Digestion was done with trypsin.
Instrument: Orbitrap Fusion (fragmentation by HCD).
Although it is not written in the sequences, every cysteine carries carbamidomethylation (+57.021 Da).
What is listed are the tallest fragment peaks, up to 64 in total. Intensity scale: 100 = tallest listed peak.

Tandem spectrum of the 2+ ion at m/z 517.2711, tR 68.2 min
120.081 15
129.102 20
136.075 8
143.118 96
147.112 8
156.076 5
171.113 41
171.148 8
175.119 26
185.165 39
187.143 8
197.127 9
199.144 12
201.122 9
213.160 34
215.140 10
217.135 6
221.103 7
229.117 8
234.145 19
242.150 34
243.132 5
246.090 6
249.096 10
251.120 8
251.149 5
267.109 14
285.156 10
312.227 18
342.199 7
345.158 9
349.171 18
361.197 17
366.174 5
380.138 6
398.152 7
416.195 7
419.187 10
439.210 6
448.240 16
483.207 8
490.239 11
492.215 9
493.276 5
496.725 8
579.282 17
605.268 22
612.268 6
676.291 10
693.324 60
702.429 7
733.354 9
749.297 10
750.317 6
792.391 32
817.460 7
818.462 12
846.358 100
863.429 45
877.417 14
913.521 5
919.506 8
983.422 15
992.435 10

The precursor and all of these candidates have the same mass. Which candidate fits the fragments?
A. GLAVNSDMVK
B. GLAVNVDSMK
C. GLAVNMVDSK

(C)

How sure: near certain
Ions assigned: 143.118 [a2], 693.324 [y6], 863.429 [y8], 171.113 [b2], 242.150 [b3], 792.391 [y7], 129.102 [y1-H2O], 234.145 [y2], 349.171 [y3], 579.282 [y5], 448.240 [y4], 676.291 [y6-NH3], 285.156 [AVN internal], 345.158 [VNM internal], 147.112 [y1], 416.195 [AVNM internal]